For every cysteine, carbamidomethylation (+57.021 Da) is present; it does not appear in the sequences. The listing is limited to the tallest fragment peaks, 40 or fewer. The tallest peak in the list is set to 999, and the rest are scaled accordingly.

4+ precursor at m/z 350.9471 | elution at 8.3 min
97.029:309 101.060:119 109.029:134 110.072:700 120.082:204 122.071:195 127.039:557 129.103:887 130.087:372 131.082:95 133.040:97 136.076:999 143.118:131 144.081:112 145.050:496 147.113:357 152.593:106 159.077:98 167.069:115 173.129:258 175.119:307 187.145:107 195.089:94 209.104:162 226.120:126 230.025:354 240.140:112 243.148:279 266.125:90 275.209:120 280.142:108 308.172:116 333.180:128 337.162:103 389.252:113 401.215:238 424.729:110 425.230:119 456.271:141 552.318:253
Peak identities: 147.113 -> y1, 275.209 -> y2, 389.252 -> y3, 552.318 -> y4, 280.142 -> b3, 425.230 -> b9++, 129.103 -> y1-H2O, 130.087 -> y1-NH3, 337.162 -> internal AHQ, 110.072 -> H immonium, 136.076 -> Y immonium
Top hit: AAHQVAGTLYNKK
Chance of being right: 90%
Alternatives: -
Mods: none; Formula: C62H101N19O18; Calculated monoisotopic mass: 1399.7572 Da; Precursor mass error: +1.5 ppm; Intensity explained: 43%; Bond coverage: 5 of 12; Protein: D-3-phosphoglycerate dehydrogenase (serA, A0A0K2GHQ9); Precursor neutral mass: 1399.759 Da

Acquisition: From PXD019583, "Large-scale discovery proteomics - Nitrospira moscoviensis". The sample material stems from Nitrospira moscoviensis. Sample conditions: strain: M-1; genome: NZ_CP011801.1; material: cells; medium: NOB mineral salts medium with nitrite; setting: membrane bioreactor, steady state; extract: membrane protein fraction (DDM solubilised). The peptides come from proteins digested with trypsin. Spectra were acquired on Q Exactive.